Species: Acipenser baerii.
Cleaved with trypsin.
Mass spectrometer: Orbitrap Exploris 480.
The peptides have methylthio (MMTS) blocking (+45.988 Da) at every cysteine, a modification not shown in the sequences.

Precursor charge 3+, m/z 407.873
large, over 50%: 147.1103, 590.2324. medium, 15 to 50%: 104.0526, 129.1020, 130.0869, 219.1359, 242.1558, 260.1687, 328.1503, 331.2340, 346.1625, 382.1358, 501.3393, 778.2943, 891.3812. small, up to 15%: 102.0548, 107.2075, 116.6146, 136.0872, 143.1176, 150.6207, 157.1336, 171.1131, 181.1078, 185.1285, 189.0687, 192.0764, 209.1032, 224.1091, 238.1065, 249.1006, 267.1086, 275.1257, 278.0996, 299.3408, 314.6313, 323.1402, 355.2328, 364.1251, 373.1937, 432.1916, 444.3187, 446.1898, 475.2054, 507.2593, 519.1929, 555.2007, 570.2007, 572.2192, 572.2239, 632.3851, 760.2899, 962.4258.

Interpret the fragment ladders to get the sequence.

The neutral mass of the precursor (m/z 407.873, 3+) is 1220.597 Da.

y-ion series, C-terminus onward, starting at 19.018 (water plus a proton):
y1 147.1103: +128.0925 = K
y3 331.2340: +184.1237 = possibly A + L/I (order not shown)
y4 444.3187: +113.0847 = L/I
y5 501.3393: +57.0206 = G
y6 632.3851: +131.0458 = M
From the last y ion to the whole peptide (MH+): 589.22 = a gap that this step does not resolve

From the N-terminus, the b series, with one proton (1.007) as its origin:
b2 209.1032: +208.0959 = possibly A + H (order not shown)
b3 346.1625: +137.0593 = H
b4 475.2054: +129.0429 = E
b5 590.2324: +115.0270 = D
b7 778.2943: +188.0619 = possibly G + M, or S + T (order not shown)
b8 891.3812: +113.0869 = L/I
b9 962.4258: +71.0446 = A
Beyond the last b ion, up to the whole peptide (MH+, less water): 241.17 = possibly K + L/I (order not shown)

Given the precursor mass, the b ion at 962.4258 and the y ion at 147.1103 break bonds that are 113.08 apart: L/I

These singly charged ions give only part of the sequence: [gap 208.0959]HEDMGLALK. Any L could be I.

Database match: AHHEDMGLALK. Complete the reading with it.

AH accounts for the 208.0959 gap (calc. 208.096).
Whole peptide: calculated 1220.597 Da, measured 1220.597.

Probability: 99%
Annotation: 102.05: immonium E, 104.05: immonium M, 129.10: y1-H2O+, 130.09: y1-NH3+, 143.12: int GL-CO, 147.11: y1+, 157.13: int LA-CO, 171.11: int GL, 181.11: a2+, 185.13: int LA, 189.07: int MG, 209.10: b2+, 238.11: b4++, 249.10: int HE-H2O, 267.11: int HE, 275.13: int HH, 328.15: b3-H2O+, 331.23: y3+, 346.16: b3+, 355.23: int GLAL, 364.13: int HED-H2O, 373.19: int MGLA, 382.14: int HED, 444.32: y4+, 446.19: b8++, 475.21: b4+, 501.34: y5+, 507.26: y9++, 519.19: int HHED, 572.22: b5-H2O+, 590.23: b5+, 632.39: y6+, 760.29: b7-H2O+, 778.29: b7+, 891.38: b8+, 962.43: b9+